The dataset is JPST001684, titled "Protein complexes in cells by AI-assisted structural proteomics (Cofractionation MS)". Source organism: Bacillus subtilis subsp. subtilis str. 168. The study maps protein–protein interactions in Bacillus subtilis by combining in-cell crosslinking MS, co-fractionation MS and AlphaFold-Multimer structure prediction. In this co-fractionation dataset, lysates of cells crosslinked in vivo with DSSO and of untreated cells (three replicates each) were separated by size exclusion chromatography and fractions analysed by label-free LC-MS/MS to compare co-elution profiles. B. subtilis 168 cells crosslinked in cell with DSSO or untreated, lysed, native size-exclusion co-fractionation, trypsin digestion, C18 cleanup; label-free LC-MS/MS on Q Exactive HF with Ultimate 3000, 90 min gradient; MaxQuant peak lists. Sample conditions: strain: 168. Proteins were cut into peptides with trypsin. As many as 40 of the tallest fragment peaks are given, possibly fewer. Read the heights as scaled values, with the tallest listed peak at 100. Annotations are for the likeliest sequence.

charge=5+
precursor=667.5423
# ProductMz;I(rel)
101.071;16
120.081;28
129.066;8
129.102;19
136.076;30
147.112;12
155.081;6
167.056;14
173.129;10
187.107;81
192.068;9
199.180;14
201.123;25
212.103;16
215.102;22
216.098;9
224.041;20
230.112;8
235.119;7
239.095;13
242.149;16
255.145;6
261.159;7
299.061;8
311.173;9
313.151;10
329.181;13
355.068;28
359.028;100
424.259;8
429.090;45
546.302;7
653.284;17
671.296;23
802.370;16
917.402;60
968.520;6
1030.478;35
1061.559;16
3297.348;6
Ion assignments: 147.112 -> y1 +K | 802.370 -> y7 | 917.402 -> y8 +D | 1030.478 -> y9 +I | 129.066 -> b2 +AG | 230.112 -> b3 +T | 129.102 -> y1-H2O | 212.103 -> b3-H2O | 671.296 -> b8-H2O | 101.071 -> a2 | 311.173 -> int. IQS-H2O | 329.181 -> int. IQS | 136.076 -> Imm-Y
Rank 1: AGTATDATIQSLLPHLEKDDILIDGGNTYYK [0.60]
Precursor neutral mass: 3332.675 Da